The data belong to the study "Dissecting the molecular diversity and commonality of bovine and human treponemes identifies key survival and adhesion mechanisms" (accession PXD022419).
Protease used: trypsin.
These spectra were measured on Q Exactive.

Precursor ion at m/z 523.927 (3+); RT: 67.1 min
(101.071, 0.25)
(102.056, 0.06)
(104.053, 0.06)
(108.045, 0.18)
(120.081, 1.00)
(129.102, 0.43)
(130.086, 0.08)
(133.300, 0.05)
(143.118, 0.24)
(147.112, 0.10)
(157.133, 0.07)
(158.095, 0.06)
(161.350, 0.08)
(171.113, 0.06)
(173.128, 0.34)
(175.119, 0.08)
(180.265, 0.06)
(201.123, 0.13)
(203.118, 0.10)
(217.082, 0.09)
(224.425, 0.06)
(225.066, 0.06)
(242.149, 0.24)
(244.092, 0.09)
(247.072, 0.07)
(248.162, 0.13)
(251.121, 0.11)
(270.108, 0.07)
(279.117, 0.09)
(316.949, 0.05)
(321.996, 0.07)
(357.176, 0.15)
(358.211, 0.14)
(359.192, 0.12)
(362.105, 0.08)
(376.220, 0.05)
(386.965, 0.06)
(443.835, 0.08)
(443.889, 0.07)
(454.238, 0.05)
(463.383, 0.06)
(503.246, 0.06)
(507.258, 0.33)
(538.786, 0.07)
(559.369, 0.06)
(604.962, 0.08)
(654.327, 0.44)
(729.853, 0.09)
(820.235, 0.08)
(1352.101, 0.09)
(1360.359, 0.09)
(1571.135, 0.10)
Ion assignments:
147.112 → y1 +K
248.162 → y2 +T
376.220 → y3 +Q
507.258 → y4 +M
654.327 → y5 +F
242.149 → b2 +LQ
357.176 → b3 +D
129.102 → y1-H2O
130.086 → y1-NH3
358.211 → y3-H2O
359.192 → y3-NH3
173.128 → int. IS-CO
201.123 → int. IS
244.092 → int. QD
247.072 → int. DM
251.121 → int. FM-CO
279.117 → int. FM
101.071 → Imm-Q
104.053 → Imm-M
120.081 → Imm-F
Potential peptides:
- LQDMDISIFMQTK [near certain]
Mods: none | Chemical formula: C68H112N16O22S2 | Cleavages seen: 7 of 12 | Precursor neutral mass: 1568.759 Da | Order not fixed by the main ion series: L1-Q2, M4-I8